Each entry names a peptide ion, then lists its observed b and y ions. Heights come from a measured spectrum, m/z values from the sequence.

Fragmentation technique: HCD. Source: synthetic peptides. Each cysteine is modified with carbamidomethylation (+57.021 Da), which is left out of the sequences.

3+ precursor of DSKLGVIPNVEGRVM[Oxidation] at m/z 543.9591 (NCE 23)
166.053 2 y1+
304.147 1 y5++
353.681 4 y6++
357.213 2 b7++
405.740 2 b8++
444.245 2 b4+
459.229 100 y8++
462.761 3 b9++
478.244 15 y4+
512.295 8 b10++
515.771 6 y9++
576.817 2 b11++
600.335 17 b6+
607.287 25 y5+
706.355 8 y6+
713.419 44 b7+
820.398 5 y7+
917.451 8 y8+
924.515 8 b9+

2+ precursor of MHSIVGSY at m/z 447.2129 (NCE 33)
182.081 100 y1+
269.107 29 b2+
326.135 2 y3+
356.139 6 b3+
469.223 20 b4+
568.291 6 b5+
625.319 13 y6+
712.345 10 b7+

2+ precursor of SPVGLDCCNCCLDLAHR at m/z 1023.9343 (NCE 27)
175.119 46 y1+
185.092 35 b2+
284.160 17 b3+
312.178 48 y2+
341.182 26 b4+
383.215 57 y3+
454.266 26 b5+
496.299 76 y4+
569.293 43 b6+
611.326 31 y5+
724.410 13 y6+
739.791 26 y11++
797.305 21 y12++
882.358 100 y14++
884.441 18 y7+
931.892 30 y15++
980.418 43 y16++
1044.471 20 y8+
1158.514 25 y9+
1318.545 24 y10+
1478.576 48 y11+
1593.603 52 y12+
1763.708 24 y14+
1862.776 12 y15+

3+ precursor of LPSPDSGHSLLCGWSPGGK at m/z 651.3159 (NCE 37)
147.113 9 y1+
204.134 16 y2+
211.144 15 b2+
261.156 14 y3+
298.176 6 b3+
358.208 100 y4+
396.188 2 b8++
439.704 7 b9++
445.241 32 y5+
631.320 3 y6+
649.819 6 y12++
688.341 21 y7+
721.846 3 y14++
827.886 23 y16++
848.372 23 y8+
871.402 10 y17++
878.400 3 b9+
961.456 16 y9+
1074.540 6 y10+
1161.572 11 y11+

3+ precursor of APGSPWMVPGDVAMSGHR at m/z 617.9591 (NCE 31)
169.097 5 b2+
175.119 15 y1+
226.119 5 b3+
228.619 3 y4++
294.140 9 y5++
312.178 3 y2+
313.151 13 b4+
329.658 10 y6++
369.199 15 y3+
379.192 4 y7++
410.203 2 b5+
436.706 2 y8++
456.231 57 y4+
465.217 3 y9++
513.743 74 y10++
563.277 8 y11++
587.272 77 y5+
596.283 13 b6+
658.309 99 y6+
727.323 34 b7+
757.377 21 y7+
770.363 7 y14++
826.392 59 b8+
842.390 1 y16++
872.404 10 y8+
929.426 24 y9+
980.466 2 b10+
1026.479 100 y10+
1095.493 43 b11+
1125.547 8 y11+
1194.561 6 b12+
1256.587 5 y12+
1265.598 5 b13+

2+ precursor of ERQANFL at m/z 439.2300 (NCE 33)
132.102 28 y1+
279.170 16 y2+
286.151 8 b2+
300.148 1 b5++
373.683 4 b6++
414.210 9 b3+
485.247 17 b4+
599.290 100 b5+
746.358 22 b6+

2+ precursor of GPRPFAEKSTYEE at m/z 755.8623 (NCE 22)
148.060 3 y1+
277.103 13 y2+
311.183 13 b3+
440.166 30 y3+
485.759 3 b9++
536.283 10 b10++
541.214 21 y4+
555.304 3 b5+
617.814 41 b11++
626.341 7 b6+
628.246 8 y5+
678.825 4 y11++
682.336 100 b12++
755.383 99 b7+
883.478 21 b8+
970.510 10 b9+
1071.558 8 b10+
1200.542 7 y10+
1234.621 5 b11+